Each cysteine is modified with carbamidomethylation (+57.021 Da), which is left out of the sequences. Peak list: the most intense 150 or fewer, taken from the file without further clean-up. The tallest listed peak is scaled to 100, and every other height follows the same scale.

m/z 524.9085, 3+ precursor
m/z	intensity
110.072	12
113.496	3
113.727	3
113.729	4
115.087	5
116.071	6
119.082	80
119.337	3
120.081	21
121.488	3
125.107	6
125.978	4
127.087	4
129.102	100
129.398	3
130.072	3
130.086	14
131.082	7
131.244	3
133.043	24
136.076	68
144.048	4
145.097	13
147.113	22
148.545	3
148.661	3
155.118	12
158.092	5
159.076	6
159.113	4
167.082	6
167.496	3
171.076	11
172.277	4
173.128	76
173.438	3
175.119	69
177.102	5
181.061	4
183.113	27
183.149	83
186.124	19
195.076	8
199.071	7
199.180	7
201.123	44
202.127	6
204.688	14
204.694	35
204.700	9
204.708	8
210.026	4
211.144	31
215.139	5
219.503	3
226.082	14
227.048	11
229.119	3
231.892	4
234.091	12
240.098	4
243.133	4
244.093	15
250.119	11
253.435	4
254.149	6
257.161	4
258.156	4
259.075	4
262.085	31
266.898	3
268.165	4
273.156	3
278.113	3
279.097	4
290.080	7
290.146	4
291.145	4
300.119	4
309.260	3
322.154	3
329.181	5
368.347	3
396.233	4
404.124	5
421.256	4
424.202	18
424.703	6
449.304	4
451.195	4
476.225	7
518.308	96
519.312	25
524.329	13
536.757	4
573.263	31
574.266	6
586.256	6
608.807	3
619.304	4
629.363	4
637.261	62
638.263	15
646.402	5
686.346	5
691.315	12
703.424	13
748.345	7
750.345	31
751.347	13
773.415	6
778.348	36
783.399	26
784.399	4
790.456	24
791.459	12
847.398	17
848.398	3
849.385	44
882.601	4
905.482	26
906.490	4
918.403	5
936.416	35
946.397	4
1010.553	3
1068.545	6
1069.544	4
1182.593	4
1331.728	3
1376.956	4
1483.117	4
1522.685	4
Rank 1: TCENYDSGKPFVR
Conf.: high, 99%
Chemical formula: C67H101N19O23S
Monoisotopic mass: 1571.7038 Da
Measured neutral mass: 1571.704 Da
Specificity: one end was not made by the enzyme
Order not fixed by the main ion series: T1-C2, F11-V12
Fragment ions:
mz,ion
518.31,y4
175.12,y1
136.08,imm Y
262.09,b2
905.48,y8
519.31,y4 isotope
790.46,y7
133.04,imm C(cam)
120.08,imm F
703.42,y6
791.46,y7 isotope
234.09,a2
1068.55,y9
404.12,CEN internal
646.40,y5
158.09,y1-NH3
1182.59,y10
421.26,y3
906.49,y8 isotope
1069.54,y9 isotope
257.16,y2-NH3
273.16,SGK internal

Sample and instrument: The peptides come from proteins digested with trypsin. Measured on Q Exactive.